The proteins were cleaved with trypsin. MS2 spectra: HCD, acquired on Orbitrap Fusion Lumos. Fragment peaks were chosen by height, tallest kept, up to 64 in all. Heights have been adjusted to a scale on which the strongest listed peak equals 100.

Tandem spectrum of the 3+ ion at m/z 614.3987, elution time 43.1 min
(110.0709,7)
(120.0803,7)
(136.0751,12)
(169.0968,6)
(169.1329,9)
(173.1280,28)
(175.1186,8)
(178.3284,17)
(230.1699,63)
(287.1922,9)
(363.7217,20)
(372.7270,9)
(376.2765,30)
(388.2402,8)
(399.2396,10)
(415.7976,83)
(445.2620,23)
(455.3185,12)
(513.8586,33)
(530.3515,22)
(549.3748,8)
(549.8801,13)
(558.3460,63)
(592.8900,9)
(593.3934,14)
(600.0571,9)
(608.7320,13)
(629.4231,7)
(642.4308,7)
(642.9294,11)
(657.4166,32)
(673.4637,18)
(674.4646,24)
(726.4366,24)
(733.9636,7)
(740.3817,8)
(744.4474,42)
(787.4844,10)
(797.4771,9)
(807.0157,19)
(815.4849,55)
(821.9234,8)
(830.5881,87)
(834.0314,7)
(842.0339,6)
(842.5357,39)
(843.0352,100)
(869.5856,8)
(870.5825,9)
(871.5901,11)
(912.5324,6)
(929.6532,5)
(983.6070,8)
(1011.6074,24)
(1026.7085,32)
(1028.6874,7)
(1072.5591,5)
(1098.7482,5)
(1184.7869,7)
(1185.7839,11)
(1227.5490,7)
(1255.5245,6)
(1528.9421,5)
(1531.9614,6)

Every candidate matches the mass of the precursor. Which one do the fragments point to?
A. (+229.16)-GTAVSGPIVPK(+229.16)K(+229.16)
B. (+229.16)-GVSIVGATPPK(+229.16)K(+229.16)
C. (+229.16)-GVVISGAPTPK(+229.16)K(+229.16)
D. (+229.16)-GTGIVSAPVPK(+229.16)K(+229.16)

Choose D, (+229.16)-GTGIVSAPVPK(+229.16)K(+229.16). Matches (b and y ions) = 10 for A, 6 for B, 6 for C and 19 for D.

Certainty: 99%
Peaks accounted for: 169.0968 -> AP internal, 230.1699 -> tag ion, 287.1922 -> b1, 376.2765 -> y1, 388.2402 -> b2, 415.7976 -> y3^2, 445.2620 -> b3, 455.3185 -> PK(+229.16) internal, 513.8586 -> y5^2, 530.3515 -> a4, 549.3748 -> y6^2, 558.3460 -> b4, 592.8900 -> y7^2, 593.3934 -> y7^2 13C, 629.4231 -> a5, 642.4308 -> y8^2, 642.9294 -> y8^2 13C, 657.4166 -> b5, 726.4366 -> b6-18, 744.4474 -> b6, 787.4844 -> a7, 797.4771 -> b7-18, 815.4849 -> b7, 830.5881 -> y3, 912.5324 -> b8, 929.6532 -> y4, 983.6070 -> a9, 1011.6074 -> b9, 1026.7085 -> y5, 1184.7869 -> y7